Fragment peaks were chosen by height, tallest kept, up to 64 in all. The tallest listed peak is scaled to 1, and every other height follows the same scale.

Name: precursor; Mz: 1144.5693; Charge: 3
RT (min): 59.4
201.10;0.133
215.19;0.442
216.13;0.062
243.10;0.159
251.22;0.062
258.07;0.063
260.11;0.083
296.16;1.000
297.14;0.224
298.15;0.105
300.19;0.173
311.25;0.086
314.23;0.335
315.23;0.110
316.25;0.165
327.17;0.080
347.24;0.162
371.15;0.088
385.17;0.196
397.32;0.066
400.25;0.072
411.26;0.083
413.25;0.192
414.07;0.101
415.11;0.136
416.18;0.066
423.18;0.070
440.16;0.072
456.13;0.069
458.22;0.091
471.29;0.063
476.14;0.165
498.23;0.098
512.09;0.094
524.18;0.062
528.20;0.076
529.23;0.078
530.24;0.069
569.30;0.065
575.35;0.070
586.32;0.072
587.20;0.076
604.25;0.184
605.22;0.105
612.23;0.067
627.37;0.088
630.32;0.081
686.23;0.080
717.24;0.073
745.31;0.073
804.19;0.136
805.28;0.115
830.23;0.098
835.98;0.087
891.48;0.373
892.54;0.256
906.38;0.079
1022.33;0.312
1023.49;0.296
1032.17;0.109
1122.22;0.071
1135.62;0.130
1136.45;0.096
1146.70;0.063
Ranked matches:
1) ITVVDTGGSGESSGANKVTSYATNLMSSLQESLK (very likely, 90%)
Modified residues: none
Molecular formula: C143H239N39O56S
Intensity explained: 47%
Cleavages seen: 12 of 33
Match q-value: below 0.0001
Protein: Flotillin-like protein FloT (floT, O32076)
Organism: Bacillus subtilis
Order taken from the database: I1-T2, T6-G7, G8-N24, S27-L29, L33-K34
Annotation:
201.10;0.133 <unassigned>
215.19;0.442 <b2+>
216.13;0.062 <unassigned>
243.10;0.159 <unassigned>
251.22;0.062 <unassigned>
258.07;0.063 <unassigned>
260.11;0.083 <y2+>
296.16;1.000 <b3-H2O+>
297.14;0.224 <unassigned>
298.15;0.105 <unassigned>
300.19;0.173 <unassigned>
311.25;0.086 <unassigned>
314.23;0.335 <b3+>
315.23;0.110 <unassigned>
316.25;0.165 <unassigned>
327.17;0.080 <unassigned>
347.24;0.162 <y3+>
371.15;0.088 <unassigned>
385.17;0.196 <unassigned>
397.32;0.066 <unassigned>
400.25;0.072 <unassigned>
411.26;0.083 <unassigned>
413.25;0.192 <b4+>
414.07;0.101 <unassigned>
415.11;0.136 <unassigned>
416.18;0.066 <unassigned>
423.18;0.070 <unassigned>
440.16;0.072 <unassigned>
456.13;0.069 <unassigned>
458.22;0.091 <y4-H2O+>
471.29;0.063 <unassigned>
476.14;0.165 <y4+>
498.23;0.098 <unassigned>
512.09;0.094 <unassigned>
524.18;0.062 <unassigned>
528.20;0.076 <b5+>
529.23;0.078 <unassigned>
530.24;0.069 <unassigned>
569.30;0.065 <unassigned>
575.35;0.070 <unassigned>
586.32;0.072 <y5-H2O+>
587.20;0.076 <y5-NH3+>
604.25;0.184 <y5+>
605.22;0.105 <unassigned>
612.23;0.067 <unassigned>
627.37;0.088 <unassigned>
630.32;0.081 <unassigned>
686.23;0.080 <b7+>
717.24;0.073 <unassigned>
745.31;0.073 <unassigned>
804.19;0.136 <unassigned>
805.28;0.115 <unassigned>
830.23;0.098 <unassigned>
835.98;0.087 <unassigned>
891.48;0.373 <y8+>
892.54;0.256 <y8+ 13C>
906.38;0.079 <unassigned>
1022.33;0.312 <y9+>
1023.49;0.296 <unassigned>
1032.17;0.109 <unassigned>
1122.22;0.071 <unassigned>
1135.62;0.130 <y10+>
1136.45;0.096 <y10+ 13C>
1146.70;0.063 <unassigned>

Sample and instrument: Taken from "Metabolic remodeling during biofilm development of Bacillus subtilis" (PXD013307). Origin (species): Bacillus subtilis subsp. subtilis NCIB 3610 = ATCC 6051 = DSM 10. Sample details: strain: NCIB 3610; material: pellicle biofilm cells; time: 28 h. The protease used was trypsin. Fragmentation used: HCD. Fragment m/z values are accurate only to about 0.5.